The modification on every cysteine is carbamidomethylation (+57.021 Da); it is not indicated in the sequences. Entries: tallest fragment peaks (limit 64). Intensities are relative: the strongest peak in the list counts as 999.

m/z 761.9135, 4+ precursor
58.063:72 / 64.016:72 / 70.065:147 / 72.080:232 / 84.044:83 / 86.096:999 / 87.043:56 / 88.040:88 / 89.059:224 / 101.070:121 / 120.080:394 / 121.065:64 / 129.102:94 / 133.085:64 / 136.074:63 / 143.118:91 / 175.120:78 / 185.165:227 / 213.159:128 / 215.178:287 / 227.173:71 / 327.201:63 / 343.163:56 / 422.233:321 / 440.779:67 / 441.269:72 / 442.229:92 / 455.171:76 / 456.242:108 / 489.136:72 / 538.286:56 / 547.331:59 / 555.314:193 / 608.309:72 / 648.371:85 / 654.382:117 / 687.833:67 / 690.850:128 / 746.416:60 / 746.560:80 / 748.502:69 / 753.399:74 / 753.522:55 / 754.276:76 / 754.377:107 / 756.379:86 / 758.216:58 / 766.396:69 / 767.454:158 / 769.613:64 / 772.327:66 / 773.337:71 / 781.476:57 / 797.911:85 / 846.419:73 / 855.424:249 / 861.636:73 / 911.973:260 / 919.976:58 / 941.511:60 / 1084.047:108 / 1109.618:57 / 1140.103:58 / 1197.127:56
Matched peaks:
m/z 86.096: immonium L/I
m/z 120.080: immonium F
m/z 911.973: y15^2+
m/z 855.424: y14^2+
m/z 72.080: immonium V
m/z 185.165: a2
m/z 555.314: b5
m/z 767.454: b7
m/z 213.159: b2
m/z 690.850: y11^2+
m/z 101.070: immonium Q
m/z 654.382: b6
m/z 456.242: b4
m/z 442.229: internal VENV
m/z 88.040: immonium D
m/z 797.911: y13^2+
m/z 84.044: immonium E-H2O
m/z 175.120: y1
m/z 846.419: y14-H2O^2+
m/z 608.309: y15^3+
m/z 441.269: internal VLID
m/z 227.173: internal LI
m/z 136.074: immonium Y
m/z 1109.618: b10
m/z 538.286: b5-NH3
m/z 343.163: internal VEN
First choice: IVENVVLIDNILDTIFSQAHYHVHVR (confidence 0.90)
Molecular formula: C139H218N38O39
Matched intensity: 56%
Bond coverage: 11 of 25
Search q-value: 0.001
Species: Equus caballus
Observed mass: 3043.625 Da
Residues the ladder does not order: I1-V2, E3-N4, I8-N10, T14-I15, F16-V25

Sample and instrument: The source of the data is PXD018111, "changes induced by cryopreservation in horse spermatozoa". The sample material stems from Equus caballus. Recorded for this sample: material: spermatozoa; method: UHPLC-Q-TOF MS/MS, positive mode. Peptides were produced with trypsin as the protease. Which fragmentation method? CID.